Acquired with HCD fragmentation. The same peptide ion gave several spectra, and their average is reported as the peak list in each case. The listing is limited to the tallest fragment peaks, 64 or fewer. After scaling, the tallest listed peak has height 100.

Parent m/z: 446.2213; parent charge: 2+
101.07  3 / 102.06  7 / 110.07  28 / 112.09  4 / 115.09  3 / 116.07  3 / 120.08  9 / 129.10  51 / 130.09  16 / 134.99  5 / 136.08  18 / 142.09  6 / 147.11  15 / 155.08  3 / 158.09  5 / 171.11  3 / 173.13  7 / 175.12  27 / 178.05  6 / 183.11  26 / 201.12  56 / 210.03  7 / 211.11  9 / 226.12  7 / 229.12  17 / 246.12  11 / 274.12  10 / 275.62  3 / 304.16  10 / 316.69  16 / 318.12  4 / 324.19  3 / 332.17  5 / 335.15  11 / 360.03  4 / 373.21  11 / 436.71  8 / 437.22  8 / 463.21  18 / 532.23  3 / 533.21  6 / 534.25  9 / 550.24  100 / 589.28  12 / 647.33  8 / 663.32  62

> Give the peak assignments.
101.07 = Imm-Q, 102.06 = a1, 112.09 = Imm-R-NH3, 158.09 = y1-NH3, 175.12 = y1, 201.12 = a2, 211.11 = b2-H2O, 229.12 = b2, 275.62 = y4 2+, 318.12 = y2-NH3, 324.19 = b3-H2O, 332.17 = y5 2+, 335.15 = y2, 437.22 = p-H2O 2+, 463.21 = y3, 532.23 = y4-H2O, 533.21 = y4-NH3, 550.24 = y4, 663.32 = y5

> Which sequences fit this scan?
1. EVISQC[+57.0215]R [near certain, 99%]